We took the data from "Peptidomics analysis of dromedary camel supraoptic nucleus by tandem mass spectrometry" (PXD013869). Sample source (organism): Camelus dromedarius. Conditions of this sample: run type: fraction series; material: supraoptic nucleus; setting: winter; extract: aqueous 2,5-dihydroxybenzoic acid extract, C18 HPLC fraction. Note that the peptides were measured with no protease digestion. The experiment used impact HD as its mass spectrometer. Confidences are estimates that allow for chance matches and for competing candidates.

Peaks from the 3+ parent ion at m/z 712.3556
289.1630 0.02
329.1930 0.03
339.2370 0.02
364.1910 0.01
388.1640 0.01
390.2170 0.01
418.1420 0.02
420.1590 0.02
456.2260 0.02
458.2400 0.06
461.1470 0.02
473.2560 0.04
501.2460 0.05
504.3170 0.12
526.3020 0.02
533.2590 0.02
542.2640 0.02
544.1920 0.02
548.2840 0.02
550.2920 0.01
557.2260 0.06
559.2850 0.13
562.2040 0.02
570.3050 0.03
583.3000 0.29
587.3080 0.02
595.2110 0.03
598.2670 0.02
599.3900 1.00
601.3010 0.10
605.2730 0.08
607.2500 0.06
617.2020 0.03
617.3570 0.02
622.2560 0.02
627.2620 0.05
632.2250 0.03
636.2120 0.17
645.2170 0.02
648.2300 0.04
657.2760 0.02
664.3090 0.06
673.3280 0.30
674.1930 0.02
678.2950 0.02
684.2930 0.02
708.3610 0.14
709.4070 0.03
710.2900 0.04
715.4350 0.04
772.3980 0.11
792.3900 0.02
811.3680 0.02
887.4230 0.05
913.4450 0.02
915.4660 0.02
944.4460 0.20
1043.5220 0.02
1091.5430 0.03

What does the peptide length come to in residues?
19 residues long.

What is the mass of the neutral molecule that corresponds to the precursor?
2134.045 Da, where the mass equals 3 times (m/z − 1.00728).

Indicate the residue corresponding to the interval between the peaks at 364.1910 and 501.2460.
They sit 137.0550 apart, and that matches histidine (H) (residue mass 137.0589).

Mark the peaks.
  329.19 y3 +RPG
  458.24 y4 +E
  559.29 y5 +T
  673.33 y6 +N
  772.40 y7 +V
  887.42 y8 +D
  944.45 y9 +G
  1043.52 y10 +V
  364.19 b3 +IYS
  501.25 b4 +H
  664.31 b5 +Y
  542.26 y5-NH3
  587.31 b10-H2O^2
  388.16 int(YSH)

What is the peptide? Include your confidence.
IYSHYKQATVGDVNTERPG (99%)